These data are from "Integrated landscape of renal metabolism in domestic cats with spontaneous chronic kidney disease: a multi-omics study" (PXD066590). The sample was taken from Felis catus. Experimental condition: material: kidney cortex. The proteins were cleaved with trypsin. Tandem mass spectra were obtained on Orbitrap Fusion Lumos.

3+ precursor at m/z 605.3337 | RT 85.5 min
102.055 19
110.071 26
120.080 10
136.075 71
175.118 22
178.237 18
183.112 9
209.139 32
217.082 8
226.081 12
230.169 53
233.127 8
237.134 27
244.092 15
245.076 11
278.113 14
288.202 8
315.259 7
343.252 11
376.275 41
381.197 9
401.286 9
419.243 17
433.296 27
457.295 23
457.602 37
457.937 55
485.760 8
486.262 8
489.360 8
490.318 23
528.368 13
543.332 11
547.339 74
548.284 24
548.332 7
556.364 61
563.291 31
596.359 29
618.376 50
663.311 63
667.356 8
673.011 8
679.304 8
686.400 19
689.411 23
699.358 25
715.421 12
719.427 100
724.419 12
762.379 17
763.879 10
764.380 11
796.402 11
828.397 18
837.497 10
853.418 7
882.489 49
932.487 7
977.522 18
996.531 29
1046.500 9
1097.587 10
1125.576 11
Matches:
1) (tmt)-INVYYNEAAGNK(tmt) (99%)
Modifications: a TMT 6/10/11-plex tag on the N-terminus and a TMT 6/10/11-plex tag on K12; Theoretical neutral mass: 1812.9776 Da; Precursor error: +0.9 ppm; Matched intensity: 51%; Bonds covered: 11 of 11; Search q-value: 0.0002; Protein: Tubulin beta chain (TUBB2B, A0ABI7ZPD5); Position in protein: 69-80; Taxon: Felis catus; Precursor neutral mass: 1812.979 Da
Assigned peaks: 102.055 (imm(E)), 136.075 (imm(Y)), 226.081 (internal NE-H2O), 230.169 (whole tag), 244.092 (internal NE), 278.113 (internal YN), 315.259 (a1+), 343.252 (b1+), 376.275 (y1+), 457.295 (b2+), 490.318 (y2+), 528.368 (a3+), 547.339 (y3+), 548.284 (y8++), 556.364 (b3+), 618.376 (y4+), 689.411 (y5+), 719.427 (b4+), 882.489 (b5+), 996.531 (b6+), 1097.587 (a7+), 1125.576 (b7+)